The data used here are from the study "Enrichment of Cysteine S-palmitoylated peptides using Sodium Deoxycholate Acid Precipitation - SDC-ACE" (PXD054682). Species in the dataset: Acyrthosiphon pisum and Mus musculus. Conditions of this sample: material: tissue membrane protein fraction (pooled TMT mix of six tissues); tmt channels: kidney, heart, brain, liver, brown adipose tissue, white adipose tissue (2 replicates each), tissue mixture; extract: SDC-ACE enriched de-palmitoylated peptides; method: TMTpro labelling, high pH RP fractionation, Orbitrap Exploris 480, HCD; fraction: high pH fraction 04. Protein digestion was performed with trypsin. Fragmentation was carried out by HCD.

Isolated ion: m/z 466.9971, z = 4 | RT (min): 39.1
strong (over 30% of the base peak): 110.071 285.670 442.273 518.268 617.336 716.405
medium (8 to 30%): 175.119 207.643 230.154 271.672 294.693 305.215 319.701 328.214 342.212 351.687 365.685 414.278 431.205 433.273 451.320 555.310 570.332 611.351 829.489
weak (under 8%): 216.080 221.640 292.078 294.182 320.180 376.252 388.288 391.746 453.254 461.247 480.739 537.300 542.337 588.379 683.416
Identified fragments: {"y1": 451.320, "y2": 588.379, "y2++": 294.693, "y5++": 453.254, "b1": 376.252, "b2": 433.273, "b3": 570.332, "b3++": 285.670, "b4++": 365.685, "b5++": 431.205, "b6++": 480.739, "a3": 542.337, "C(+57.02)M internal": 292.078, "H immonium": 110.071, "cleaved tag": 305.215}
Likeliest peptide: (+304.21)-AGHC(+57.02)MVTTDHK(+304.21)
Match probability: 99%
Modifications: a TMTpro tag on the N-terminus, carbamidomethylation on C4 and a TMTpro tag on K11; Mass error: +0.7 ppm; Explained intensity: 43%; Backbone bonds with an ion: 8 of 10; Protein match: Trafficking protein particle complex subunit 10 (Trappc10, Q3TLI0); Position in protein: 912-922; Organism: Mus musculus; Observed mass: 1863.959 Da
Likely also present: (+304.21)-HQLVVGSQAR [z=3] - y1 175.119, y4 461.247, y5 518.268, y6 617.336, b3 683.416, y7 716.405, y8 829.489